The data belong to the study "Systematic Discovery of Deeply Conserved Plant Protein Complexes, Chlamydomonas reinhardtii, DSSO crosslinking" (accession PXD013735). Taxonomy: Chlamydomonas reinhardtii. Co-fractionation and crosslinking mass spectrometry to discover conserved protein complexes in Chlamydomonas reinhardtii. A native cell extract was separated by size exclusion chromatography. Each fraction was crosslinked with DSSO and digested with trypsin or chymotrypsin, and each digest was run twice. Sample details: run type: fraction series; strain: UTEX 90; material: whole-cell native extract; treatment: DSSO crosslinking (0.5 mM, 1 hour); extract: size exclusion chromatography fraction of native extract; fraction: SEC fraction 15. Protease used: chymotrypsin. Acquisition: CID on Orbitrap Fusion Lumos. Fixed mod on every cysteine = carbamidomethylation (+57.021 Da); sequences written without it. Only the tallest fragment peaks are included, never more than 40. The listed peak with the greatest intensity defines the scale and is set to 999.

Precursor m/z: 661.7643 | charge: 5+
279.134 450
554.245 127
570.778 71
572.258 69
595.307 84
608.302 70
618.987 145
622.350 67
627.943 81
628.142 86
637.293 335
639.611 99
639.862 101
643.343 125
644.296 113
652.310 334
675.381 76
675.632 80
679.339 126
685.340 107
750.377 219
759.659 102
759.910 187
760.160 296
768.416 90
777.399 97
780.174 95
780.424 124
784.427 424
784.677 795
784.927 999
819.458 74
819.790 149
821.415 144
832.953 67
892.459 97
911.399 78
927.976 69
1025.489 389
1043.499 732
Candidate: GIVDEETKKKQRLDKFKPLTEAAAEKANF
Posterior probability: 0.60
Neutral mass: 3303.785 Da
Identified fragments: 608.302 (y5) | 679.339 (y6 +A) | 750.377 (y7 +A) | 821.415 (y8 +A) | 832.953 (y15^2+)